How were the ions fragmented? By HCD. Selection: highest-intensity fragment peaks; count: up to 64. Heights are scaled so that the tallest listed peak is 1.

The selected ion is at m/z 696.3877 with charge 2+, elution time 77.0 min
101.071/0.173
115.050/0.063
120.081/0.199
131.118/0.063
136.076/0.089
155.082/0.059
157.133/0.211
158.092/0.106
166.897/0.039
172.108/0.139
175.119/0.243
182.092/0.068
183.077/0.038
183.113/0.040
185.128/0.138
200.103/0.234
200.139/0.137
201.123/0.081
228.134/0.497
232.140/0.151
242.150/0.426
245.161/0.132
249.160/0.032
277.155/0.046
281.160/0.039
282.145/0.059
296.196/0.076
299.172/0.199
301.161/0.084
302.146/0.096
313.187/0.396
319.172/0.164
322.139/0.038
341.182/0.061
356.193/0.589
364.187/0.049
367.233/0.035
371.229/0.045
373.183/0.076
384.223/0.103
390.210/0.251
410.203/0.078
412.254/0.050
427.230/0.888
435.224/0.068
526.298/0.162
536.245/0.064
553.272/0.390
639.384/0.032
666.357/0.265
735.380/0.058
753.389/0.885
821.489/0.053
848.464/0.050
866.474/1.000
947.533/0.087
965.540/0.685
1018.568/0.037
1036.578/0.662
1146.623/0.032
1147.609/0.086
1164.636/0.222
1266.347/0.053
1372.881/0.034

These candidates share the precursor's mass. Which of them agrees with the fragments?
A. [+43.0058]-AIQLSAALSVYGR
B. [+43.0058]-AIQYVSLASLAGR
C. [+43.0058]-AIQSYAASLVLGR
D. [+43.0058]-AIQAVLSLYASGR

It's D: [+43.0058]-AIQAVLSLYASGR. Count the b and y ions that match: 7 for A, 7 for B, 7 for C and 17 for D.

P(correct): 99%
Ions assigned:
m/z 101.071: Q immonium
m/z 115.050: b1
m/z 136.076: Y immonium
m/z 158.092: y1-17
m/z 172.108: int. QA-28
m/z 175.119: y1
m/z 183.113: int. LS-18
m/z 200.103: int. QA
m/z 200.139: a2
m/z 201.123: int. LS
m/z 228.134: b2
m/z 232.140: y2
m/z 242.150: int. IQ
m/z 249.160: int. LY-28
m/z 277.155: int. LY
m/z 299.172: int. QAV
m/z 301.161: y3-18
m/z 302.146: y3-17
m/z 313.187: int. IQA
m/z 319.172: y3
m/z 322.139: int. YAS
m/z 356.193: b3
m/z 364.187: int. SLY
m/z 371.229: int. AVLS
m/z 373.183: y4-17
m/z 390.210: y4
m/z 410.203: b4-17
m/z 412.254: int. IQAV
m/z 427.230: b4
m/z 435.224: int. SLYA
m/z 526.298: b5
m/z 536.245: y5-17
m/z 553.272: y5
m/z 639.384: b6
m/z 666.357: y6
m/z 735.380: y7-18
m/z 753.389: y7
m/z 821.489: b8-18
m/z 848.464: y8-18
m/z 866.474: y8
m/z 947.533: y9-18
m/z 965.540: y9
m/z 1018.568: y10-18
m/z 1036.578: y10
m/z 1146.623: y11-18
m/z 1147.609: y11-17
m/z 1164.636: y11